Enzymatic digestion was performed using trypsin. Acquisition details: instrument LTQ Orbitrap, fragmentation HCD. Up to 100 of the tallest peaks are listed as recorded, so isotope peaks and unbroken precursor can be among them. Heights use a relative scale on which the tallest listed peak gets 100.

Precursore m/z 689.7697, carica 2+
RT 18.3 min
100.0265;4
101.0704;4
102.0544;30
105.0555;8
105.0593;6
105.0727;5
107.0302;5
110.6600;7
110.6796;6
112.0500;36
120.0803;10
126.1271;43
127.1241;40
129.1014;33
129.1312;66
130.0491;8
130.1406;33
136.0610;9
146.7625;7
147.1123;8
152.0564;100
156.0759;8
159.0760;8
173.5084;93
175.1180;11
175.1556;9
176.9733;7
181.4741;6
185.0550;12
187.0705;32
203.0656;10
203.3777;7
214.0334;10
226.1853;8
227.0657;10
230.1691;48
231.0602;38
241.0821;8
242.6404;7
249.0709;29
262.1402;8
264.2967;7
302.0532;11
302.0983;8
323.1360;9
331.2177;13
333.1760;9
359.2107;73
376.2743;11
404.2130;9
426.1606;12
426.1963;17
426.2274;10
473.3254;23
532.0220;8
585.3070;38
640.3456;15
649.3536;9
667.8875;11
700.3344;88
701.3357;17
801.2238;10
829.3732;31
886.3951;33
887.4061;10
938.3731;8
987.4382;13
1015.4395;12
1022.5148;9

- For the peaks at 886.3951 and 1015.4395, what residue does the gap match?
  Gap: 129.0444 | Match: glutamate (E) | Residue mass: 129.0426

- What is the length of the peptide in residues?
  A total of 10 residues.

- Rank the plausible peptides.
  1) [TMT6plex]-EPEDEGEDDD (prob. 99%)

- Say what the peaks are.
  102.0544 immonium E, 126.1271 reporter, 127.1241 reporter, 129.1312 reporter, 130.1406 reporter, 230.1691 whole tag, 231.0602 y2-H2O, 249.0709 y2, 302.0983 internal DEG, 331.2177 a1, 359.2107 b1, 585.3070 b3, 700.3344 b4, 701.3357 b4 13C, 829.3732 b5, 886.3951 b6, 887.4061 b6 13C, 987.4382 a7, 1015.4395 b7